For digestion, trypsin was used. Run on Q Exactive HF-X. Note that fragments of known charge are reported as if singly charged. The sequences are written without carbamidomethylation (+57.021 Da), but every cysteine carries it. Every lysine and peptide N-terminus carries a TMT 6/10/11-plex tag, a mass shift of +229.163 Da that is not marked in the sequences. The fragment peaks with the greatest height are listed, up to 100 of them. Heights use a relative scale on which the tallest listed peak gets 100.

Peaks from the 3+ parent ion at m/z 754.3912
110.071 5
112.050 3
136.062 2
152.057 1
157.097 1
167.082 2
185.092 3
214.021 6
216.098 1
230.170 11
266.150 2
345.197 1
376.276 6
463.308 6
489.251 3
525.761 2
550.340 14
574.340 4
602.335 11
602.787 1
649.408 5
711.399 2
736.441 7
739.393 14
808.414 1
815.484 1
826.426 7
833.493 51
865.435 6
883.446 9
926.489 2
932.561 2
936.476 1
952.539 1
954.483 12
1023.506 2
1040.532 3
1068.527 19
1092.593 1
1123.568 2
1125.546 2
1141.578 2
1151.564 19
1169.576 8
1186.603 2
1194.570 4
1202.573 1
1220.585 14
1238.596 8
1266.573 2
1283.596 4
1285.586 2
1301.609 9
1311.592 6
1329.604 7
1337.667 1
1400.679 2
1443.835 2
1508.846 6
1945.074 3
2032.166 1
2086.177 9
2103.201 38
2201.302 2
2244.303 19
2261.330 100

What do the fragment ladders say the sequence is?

Precursor m/z 754.3912, charge 3+, neutral mass 2260.152 Da.

The y ladder begins at 19.018 (water plus a proton) and is read from the C-terminus:
y1 376.276: +357.258 = K(+229.16)
y2 463.308: +87.032 = S
y3 550.340: +87.032 = S
y4 649.408: +99.068 = V
y5 736.441: +87.033 = S
y6 833.493: +97.052 = P
y7 932.561: +99.068 = V
y8 1092.593: +160.032 = C(+57.02)
Subtracting the last y ion from MH+: 1168.57 = a gap, left open

b series (read from the N-terminus; start 1.007, a proton):
b1 345.197: +344.190 = D with the terminal +229.16
b3 489.251: +144.054 = possibly G + S
b4 602.335: +113.084 = L/I
b5 739.393: +137.058 = H
b6 826.426: +87.033 = S
b7 883.446: +57.020 = G
b8 954.483: +71.037 = A
b9 1068.527: +114.044 = N
b10 1169.576: +101.049 = T
b11 1329.604: +160.028 = C(+57.02)

Reading, N- to C-terminus: D(144.054 Da)LHSGANTCVPSVSSK (unresolved stretches are given as masses). L is written for L/I.

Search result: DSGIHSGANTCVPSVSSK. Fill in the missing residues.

SG weighs 144.053, for the gap of 144.054.
Total: 2260.152 Da calculated, 2260.152 Da from the precursor.

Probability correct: 0.99
Assigned peaks:
y1 +K	376.276
y2 +S	463.308
y3 +S	550.340
y4 +V	649.408
y5 +S	736.441
y6 +P	833.493
y7 +V	932.561
y8 +C	1092.593
b1 +D	345.197
b3 +SG	489.251
b4 +I	602.335
b5 +H	739.393
b6 +S	826.426
b7 +G	883.446
b8 +A	954.483
b9 +N	1068.527
b10 +T	1169.576
b11 +C	1329.604
y6-18	815.484
b6-18	808.414
b7-18	865.435
b8-18	936.476
b9-18(2+)	525.761
b10-18	1151.564
b11-18	1311.592
a4	574.340
a5	711.399
a8	926.489
a9	1040.532
a10	1141.578
a11	1301.609
internal PS-28	157.097
internal PS-18	167.082
internal PS	185.092
internal NT	216.098
Imm-H	110.071
intact tag	230.170